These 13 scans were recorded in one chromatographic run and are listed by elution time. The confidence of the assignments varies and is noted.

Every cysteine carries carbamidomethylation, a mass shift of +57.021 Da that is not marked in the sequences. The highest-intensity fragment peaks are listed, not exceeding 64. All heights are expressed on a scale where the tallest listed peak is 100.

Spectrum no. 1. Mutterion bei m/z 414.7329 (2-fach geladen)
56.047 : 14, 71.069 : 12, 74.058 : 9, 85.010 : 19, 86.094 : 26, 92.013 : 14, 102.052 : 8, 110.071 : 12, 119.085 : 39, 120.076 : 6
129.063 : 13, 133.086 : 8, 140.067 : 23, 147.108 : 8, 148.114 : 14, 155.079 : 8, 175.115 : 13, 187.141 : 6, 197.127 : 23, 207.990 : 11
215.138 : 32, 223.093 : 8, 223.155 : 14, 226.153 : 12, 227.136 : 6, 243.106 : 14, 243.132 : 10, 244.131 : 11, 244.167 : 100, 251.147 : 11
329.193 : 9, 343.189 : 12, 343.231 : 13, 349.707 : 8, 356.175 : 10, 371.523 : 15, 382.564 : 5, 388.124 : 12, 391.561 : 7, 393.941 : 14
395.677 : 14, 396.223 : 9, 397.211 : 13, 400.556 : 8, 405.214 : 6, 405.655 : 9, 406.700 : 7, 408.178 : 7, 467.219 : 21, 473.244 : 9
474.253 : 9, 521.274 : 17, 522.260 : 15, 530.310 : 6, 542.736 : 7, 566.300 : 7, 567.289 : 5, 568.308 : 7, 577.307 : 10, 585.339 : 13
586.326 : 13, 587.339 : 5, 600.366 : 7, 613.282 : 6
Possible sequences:
1. ELGNAVPK with an M+1 precursor: fairly confident, 90%
Mods: none; Formula: C36H62N10O12; Intensity explained: 33%; Bonds covered: 4 of 7; Protein: Acylpyruvase FAHD1 (L484_007204, W9SF71)
Fragment assignments: 86.094 is imm L/I; 102.052 is a1; 215.138 is a2; 226.153 is y2-H2O; 227.136 is y2-NH3; 243.106 is int GNA; 243.132 is b2; 244.167 is y2; 343.231 is y3; 349.707 is y7++; 467.219 is b5-H2O; 566.300 is b6-H2O; 568.308 is y6-NH3; 585.339 is y6

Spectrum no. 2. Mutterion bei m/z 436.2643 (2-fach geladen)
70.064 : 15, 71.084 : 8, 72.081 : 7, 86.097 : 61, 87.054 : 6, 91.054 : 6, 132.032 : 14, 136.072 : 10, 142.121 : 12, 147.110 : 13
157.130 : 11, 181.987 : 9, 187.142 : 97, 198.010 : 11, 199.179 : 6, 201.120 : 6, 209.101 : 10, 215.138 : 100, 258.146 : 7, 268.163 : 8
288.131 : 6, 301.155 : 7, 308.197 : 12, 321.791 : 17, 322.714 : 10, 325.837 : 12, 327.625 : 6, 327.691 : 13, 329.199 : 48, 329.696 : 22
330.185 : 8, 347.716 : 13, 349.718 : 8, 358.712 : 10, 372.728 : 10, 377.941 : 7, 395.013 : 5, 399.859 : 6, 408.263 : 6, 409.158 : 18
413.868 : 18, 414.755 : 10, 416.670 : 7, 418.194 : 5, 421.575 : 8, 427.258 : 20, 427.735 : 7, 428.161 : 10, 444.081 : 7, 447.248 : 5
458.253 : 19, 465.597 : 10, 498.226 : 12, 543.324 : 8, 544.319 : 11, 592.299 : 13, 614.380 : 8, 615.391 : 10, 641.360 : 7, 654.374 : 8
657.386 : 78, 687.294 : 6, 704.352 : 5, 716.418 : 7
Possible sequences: no peptide assigned

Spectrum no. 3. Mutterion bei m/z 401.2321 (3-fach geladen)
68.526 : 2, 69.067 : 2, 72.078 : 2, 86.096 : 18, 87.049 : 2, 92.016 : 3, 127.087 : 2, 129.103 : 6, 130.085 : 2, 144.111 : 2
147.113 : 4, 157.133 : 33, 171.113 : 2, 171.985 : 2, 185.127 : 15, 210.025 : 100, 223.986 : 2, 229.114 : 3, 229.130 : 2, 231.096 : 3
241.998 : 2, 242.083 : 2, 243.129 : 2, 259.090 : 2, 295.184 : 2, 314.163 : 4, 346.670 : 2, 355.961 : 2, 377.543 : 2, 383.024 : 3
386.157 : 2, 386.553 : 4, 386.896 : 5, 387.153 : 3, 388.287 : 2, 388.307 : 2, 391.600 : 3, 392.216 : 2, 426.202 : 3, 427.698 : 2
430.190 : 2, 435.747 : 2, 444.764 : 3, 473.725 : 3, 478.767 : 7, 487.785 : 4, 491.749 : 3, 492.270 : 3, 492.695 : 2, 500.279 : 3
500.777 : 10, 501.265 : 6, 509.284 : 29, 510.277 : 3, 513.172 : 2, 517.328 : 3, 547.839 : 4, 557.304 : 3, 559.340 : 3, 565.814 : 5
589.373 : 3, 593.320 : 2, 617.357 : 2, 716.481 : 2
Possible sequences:
1. AIEEK(carb)AELKK: leaning, 80%
2. another sequence or form: doubtful, 20%
Fragment assignments: 86.096 is imm L/I; 129.103 is y1-H2O; 130.085 is y1-NH3; 147.113 is y1; 157.133 is a2; 185.127 is b2; 314.163 is b3; 388.287 is y3; 430.190 is int EEK(carb); 435.747 is y7-H2O++; 444.764 is y7++; 500.279 is y8-H2O++; 500.777 is y8-NH3++; 509.284 is y8++; 517.328 is y4; 557.304 is y9-NH3++; 565.814 is y9++

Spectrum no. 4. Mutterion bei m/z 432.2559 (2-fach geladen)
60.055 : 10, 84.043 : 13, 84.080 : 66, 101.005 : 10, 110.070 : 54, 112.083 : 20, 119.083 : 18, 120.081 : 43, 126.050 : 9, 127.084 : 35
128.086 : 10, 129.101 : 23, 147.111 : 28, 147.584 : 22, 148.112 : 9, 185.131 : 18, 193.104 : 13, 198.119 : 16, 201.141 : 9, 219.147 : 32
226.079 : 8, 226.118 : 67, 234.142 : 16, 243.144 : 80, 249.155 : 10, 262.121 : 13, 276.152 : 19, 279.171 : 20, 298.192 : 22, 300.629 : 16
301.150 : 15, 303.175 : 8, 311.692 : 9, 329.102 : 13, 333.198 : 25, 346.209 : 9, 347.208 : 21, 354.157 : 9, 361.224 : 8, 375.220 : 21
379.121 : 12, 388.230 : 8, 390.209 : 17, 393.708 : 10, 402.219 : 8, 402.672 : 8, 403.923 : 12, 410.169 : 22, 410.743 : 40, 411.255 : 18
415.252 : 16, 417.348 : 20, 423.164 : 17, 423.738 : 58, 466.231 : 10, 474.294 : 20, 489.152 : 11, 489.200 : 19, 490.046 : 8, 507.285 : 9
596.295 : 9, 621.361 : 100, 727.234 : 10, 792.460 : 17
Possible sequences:
1. AK(carb)FVVEK: fairly confident, 90%
Mods: carbamylation on K2; Formula: C40H66N10O11; Intensity explained: 43%; Bonds covered: 6 of 6; Protein: Prohibitin (L484_010535, W9R5K3)
Fragment assignments: 84.043 is imm E-H2O; 84.080 is imm K-NH3; 120.081 is imm F; 129.101 is y1-H2O; 147.111 is y1; 226.118 is b2-NH3; 243.144 is b2; 276.152 is y2; 346.209 is int FVV; 375.220 is y3; 390.209 is b3; 423.738 is parent-NH3++; 474.294 is y4; 621.361 is y5; 792.460 is y6

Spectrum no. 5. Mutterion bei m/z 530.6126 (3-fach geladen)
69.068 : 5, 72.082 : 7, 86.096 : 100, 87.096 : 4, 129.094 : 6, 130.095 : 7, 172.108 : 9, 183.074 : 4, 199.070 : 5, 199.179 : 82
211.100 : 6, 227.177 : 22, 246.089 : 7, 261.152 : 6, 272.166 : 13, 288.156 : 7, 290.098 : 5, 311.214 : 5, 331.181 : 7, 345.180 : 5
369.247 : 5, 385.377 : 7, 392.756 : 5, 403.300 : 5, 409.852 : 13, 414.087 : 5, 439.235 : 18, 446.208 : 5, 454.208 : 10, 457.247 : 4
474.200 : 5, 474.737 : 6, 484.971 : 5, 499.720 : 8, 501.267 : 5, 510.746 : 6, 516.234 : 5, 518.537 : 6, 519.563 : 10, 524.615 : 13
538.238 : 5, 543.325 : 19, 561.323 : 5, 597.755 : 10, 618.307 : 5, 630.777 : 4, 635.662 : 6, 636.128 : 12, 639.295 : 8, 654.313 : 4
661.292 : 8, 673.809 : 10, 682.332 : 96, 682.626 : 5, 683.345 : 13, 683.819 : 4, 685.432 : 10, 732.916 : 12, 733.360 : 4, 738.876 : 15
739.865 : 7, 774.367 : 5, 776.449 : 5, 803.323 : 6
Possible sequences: no reliable match

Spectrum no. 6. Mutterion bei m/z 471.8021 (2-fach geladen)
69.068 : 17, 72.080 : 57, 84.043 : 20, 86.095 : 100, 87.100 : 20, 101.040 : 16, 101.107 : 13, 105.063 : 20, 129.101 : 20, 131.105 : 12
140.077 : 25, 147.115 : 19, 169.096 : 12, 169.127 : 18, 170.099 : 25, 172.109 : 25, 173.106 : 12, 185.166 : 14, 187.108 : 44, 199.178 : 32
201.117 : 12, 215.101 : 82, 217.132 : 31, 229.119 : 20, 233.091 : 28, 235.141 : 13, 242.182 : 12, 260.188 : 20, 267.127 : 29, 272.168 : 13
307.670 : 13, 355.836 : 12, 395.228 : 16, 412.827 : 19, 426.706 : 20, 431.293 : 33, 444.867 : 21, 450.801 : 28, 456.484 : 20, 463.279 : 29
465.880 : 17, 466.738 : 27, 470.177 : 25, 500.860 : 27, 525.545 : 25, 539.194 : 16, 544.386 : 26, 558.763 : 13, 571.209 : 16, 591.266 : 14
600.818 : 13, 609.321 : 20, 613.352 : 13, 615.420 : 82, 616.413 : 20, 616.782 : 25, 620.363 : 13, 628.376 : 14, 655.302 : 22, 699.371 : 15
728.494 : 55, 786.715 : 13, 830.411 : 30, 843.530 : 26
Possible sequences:
1. VDIALK(carb)LK: fairly confident, 85%
2. VDIALKLK(carb): doubtful, 5%
The peaks do not settle the modification site.
Mods: carbamylation on K6; Formula: C43H79N11O12; Intensity explained: 37%; Bonds covered: 6 of 7
Fragment assignments for the first candidate: 72.080 is imm V; 86.095 is imm L/I; 87.100 is imm L/I isotope; 101.107 is imm K; 129.101 is y1-H2O; 147.115 is y1; 187.108 is a2; 215.101 is b2; 431.293 is y3; 544.386 is y4; 615.420 is y5; 728.494 is y6; 843.530 is y7

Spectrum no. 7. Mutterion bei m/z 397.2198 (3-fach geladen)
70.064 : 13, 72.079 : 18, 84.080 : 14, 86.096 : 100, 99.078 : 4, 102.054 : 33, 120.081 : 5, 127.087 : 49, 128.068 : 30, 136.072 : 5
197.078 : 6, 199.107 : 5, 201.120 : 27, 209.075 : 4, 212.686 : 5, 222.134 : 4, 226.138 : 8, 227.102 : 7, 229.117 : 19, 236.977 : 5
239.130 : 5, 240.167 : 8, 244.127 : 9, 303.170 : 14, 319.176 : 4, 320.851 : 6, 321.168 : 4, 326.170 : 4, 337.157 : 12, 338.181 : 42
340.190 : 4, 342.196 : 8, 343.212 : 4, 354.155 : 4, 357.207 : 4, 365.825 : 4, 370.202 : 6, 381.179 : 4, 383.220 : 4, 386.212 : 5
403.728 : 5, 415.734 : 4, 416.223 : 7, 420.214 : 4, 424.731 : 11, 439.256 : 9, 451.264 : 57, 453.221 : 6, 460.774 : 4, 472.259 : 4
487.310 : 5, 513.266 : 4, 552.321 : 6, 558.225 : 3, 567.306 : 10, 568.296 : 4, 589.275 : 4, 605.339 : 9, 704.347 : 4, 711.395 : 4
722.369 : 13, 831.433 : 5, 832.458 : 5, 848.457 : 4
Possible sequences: unknown

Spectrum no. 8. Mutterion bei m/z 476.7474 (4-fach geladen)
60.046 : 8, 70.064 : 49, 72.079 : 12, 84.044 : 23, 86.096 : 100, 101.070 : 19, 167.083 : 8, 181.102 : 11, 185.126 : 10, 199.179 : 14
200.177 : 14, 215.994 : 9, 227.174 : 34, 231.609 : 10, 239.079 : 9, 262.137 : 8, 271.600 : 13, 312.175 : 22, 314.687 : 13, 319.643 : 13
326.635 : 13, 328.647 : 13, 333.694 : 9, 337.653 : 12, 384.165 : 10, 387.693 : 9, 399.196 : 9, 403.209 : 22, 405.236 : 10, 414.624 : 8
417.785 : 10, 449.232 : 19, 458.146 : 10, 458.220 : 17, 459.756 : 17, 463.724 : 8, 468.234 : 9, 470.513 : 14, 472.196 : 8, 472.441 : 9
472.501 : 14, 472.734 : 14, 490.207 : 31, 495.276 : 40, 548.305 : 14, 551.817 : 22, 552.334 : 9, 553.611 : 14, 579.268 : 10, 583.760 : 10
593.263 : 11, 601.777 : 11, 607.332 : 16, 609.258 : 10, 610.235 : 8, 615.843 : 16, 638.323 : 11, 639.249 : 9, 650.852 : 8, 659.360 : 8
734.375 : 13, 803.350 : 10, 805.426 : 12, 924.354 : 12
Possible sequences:
1. K(carb)GCTPSQLALAWVHHR: leaning, 65%
2. (carb)-KGCTPSQLALAWVHHR: doubtful, 25%
The peaks do not settle the modification site.
Protein: NADP-dependent oxidoreductase domain-containing protein (L484_022319, W9QJ44)
Fragment assignments for the first candidate: 70.064 is imm P; 72.079 is imm V; 84.044 is imm Q-NH3; 86.096 is imm L/I; 101.070 is imm Q; 185.126 is int LA; 312.175 is y2; 328.647 is b6-H2O++; 337.653 is b6++; 403.209 is y6++; 449.232 is y3; 458.220 is b8++; 459.756 is y7++; 472.196 is b4-H2O; 472.501 is parent-NH3++++; 490.207 is b4; 495.276 is y8++; 548.305 is y4; 551.817 is y9++; 607.332 is y10-NH3++; 615.843 is y10++; 650.852 is y11-NH3++; 659.360 is y11++; 734.375 is y5; 805.426 is y6

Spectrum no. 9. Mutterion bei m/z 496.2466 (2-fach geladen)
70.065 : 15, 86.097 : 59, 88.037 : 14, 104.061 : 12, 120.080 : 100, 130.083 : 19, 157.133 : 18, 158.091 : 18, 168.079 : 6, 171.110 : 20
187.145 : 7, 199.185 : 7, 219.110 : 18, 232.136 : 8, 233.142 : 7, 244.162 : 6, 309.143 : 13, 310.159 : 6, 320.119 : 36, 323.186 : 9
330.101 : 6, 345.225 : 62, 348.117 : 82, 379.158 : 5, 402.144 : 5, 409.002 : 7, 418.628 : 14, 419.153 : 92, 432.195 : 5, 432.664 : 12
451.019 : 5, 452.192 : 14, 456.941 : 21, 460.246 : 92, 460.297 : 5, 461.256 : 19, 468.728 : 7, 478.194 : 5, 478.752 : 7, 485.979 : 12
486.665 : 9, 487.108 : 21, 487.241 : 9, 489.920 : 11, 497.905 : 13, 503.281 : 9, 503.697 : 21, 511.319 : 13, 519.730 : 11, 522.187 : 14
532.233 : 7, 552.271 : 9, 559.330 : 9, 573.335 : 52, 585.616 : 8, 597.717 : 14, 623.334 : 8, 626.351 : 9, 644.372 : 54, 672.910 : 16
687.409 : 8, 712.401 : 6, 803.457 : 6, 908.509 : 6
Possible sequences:
1. (fo)-GDFAIDIGR: fairly confident, 90%
Mods: formylation on the N-terminus; Formula: C43H66N12O15; Intensity explained: 59%; Bonds covered: 5 of 8; Protein: Nucleoside diphosphate kinase (L484_001634, W9SL33)
Fragment assignments: 86.097 is imm L/I; 120.080 is imm F; 158.091 is y1-NH3; 171.110 is int IG; 219.110 is int FA; 232.136 is y2; 320.119 is a3; 330.101 is b3-H2O; 345.225 is y3; 348.117 is b3; 419.153 is b4; 460.246 is y4; 487.241 is parent-H2O++; 532.233 is b5; 573.335 is y5; 626.351 is y6-H2O; 644.372 is y6

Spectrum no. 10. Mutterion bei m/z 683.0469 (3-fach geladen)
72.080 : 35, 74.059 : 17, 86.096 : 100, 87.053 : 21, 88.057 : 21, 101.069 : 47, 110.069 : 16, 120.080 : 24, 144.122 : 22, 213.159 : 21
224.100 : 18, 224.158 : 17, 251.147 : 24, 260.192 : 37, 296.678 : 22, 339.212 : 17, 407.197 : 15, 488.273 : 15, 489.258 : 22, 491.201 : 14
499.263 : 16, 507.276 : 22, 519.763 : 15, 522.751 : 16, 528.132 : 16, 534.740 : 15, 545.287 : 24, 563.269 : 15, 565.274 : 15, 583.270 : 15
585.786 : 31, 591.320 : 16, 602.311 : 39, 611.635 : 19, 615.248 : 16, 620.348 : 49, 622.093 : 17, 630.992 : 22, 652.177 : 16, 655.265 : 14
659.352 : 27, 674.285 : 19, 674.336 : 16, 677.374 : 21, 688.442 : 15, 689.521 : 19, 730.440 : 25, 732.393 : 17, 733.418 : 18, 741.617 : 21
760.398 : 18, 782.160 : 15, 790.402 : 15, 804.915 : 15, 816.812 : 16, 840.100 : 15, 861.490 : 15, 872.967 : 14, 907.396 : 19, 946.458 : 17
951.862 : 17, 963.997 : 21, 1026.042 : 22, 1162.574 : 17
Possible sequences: unidentified

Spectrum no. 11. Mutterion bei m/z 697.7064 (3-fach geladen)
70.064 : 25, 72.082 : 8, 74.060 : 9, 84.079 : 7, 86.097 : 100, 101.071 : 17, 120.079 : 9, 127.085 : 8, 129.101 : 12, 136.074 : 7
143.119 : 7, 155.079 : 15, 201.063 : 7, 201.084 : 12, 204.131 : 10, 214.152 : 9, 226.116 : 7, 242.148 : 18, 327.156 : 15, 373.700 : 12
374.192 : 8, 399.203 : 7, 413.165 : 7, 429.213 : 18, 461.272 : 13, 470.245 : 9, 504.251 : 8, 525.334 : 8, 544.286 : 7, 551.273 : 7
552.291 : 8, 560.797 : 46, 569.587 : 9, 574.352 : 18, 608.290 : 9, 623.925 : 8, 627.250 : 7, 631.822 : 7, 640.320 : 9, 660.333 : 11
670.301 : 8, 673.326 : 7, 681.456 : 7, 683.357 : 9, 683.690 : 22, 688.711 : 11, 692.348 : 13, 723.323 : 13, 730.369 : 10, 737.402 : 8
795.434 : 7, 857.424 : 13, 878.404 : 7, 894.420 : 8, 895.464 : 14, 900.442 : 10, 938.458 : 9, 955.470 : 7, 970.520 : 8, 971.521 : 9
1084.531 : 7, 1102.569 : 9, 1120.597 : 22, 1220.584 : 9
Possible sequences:
1. VAQWMLQIPGATGYIGSIGK with an M+1 precursor: tentative, 45%
2. another sequence or form: tentative, 55%
Fragment assignments: 70.064 is imm P; 72.082 is imm V; 74.060 is y1++; 86.097 is imm L/I; 101.071 is imm Q; 129.101 is y1-H2O; 136.074 is imm Y; 143.119 is a2; 204.131 is y2; 226.116 is int PGA; 461.272 is y5; 552.291 is y12-NH3++; 560.797 is y12++; 574.352 is y6; 737.402 is y7; 857.424 is b7; 970.520 is b8; 971.521 is b8 isotope; 1102.569 is y12-H2O; 1120.597 is y12

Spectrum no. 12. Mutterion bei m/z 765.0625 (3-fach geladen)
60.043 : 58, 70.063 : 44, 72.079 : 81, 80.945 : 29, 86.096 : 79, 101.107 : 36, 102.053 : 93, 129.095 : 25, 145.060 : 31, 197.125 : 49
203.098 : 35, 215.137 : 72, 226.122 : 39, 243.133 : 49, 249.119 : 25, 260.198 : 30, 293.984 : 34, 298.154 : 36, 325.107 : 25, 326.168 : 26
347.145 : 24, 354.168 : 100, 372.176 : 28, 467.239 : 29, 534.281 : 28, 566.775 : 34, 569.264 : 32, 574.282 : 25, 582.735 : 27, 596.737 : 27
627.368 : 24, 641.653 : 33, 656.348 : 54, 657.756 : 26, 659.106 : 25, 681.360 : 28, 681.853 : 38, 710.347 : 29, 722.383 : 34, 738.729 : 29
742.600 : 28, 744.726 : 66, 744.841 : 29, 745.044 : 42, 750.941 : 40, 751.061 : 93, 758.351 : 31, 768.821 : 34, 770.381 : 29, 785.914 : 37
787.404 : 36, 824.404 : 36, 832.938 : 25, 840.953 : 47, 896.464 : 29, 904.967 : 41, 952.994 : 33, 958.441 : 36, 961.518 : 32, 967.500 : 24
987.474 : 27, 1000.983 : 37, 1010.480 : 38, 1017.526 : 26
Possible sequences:
1. ELELEK(carb)FITHSVSFSEINK: doubtful, 30%
2. ELELEKFITHSVSFSEINK(carb): doubtful, 5%
3. another sequence or form: leaning, 65%
The peaks do not settle the modification site.
Fragment assignments for the first candidate: 60.043 is imm S; 72.079 is imm V; 86.096 is imm L/I; 101.107 is imm K; 102.053 is a1; 215.137 is a2; 243.133 is b2; 354.168 is b3-H2O; 372.176 is b3; 574.282 is y10++; 681.360 is y12++; 770.381 is b13-NH3++; 824.404 is y7; 896.464 is y15-NH3++; 904.967 is y15++; 952.994 is y16-NH3++; 961.518 is y16++; 1017.526 is y17-NH3++

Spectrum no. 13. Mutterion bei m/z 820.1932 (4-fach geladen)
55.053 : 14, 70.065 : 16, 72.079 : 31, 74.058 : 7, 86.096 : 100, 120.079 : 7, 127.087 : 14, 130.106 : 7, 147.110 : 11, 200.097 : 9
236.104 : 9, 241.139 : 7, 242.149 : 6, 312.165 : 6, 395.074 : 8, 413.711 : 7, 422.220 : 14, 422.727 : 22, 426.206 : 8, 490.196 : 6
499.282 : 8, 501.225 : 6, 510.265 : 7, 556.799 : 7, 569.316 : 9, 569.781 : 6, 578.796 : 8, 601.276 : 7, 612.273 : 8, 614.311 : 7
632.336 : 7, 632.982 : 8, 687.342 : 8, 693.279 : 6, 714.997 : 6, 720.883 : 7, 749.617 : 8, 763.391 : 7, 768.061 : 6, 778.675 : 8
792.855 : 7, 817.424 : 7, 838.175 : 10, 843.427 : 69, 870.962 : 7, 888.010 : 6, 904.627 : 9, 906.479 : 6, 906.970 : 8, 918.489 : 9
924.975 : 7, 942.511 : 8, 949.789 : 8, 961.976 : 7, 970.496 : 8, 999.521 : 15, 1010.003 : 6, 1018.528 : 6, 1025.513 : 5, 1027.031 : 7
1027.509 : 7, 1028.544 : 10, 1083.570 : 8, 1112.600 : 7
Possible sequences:
1. IYDASHAVLNALK(carb)GSNIELILGVPNSELQR: doubtful, 20%
2. (carb)-IYDASHAVLNALKGSNIELILGVPNSELQR: doubtful, 10%
3. another sequence or form: leaning, 70%
The peaks do not settle the modification site.
Fragment assignments for the first candidate: 70.065 is imm P; 72.079 is imm V; 86.096 is imm L/I; 242.149 is int LQ; 413.711 is y7-NH3++; 422.220 is y7++; 556.799 is y10++; 569.781 is b11-NH3++; 632.336 is y5; 843.427 is y7; 942.511 is y8; 961.976 is b18-NH3++; 970.496 is b9; 999.521 is y9; 1018.528 is b19-NH3++; 1027.031 is b19++; 1083.570 is b20++; 1112.600 is y10

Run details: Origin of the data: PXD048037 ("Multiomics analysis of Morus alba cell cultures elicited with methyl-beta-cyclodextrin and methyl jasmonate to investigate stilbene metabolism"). The sample originates from Morus alba. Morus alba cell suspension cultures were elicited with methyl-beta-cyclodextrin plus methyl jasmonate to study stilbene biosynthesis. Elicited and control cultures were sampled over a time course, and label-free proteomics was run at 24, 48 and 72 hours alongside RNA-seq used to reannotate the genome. Peptides were generated by digestion with trypsin. Spectra were recorded on 6550 iFunnel Q-TOF LC/MS using CID fragmentation.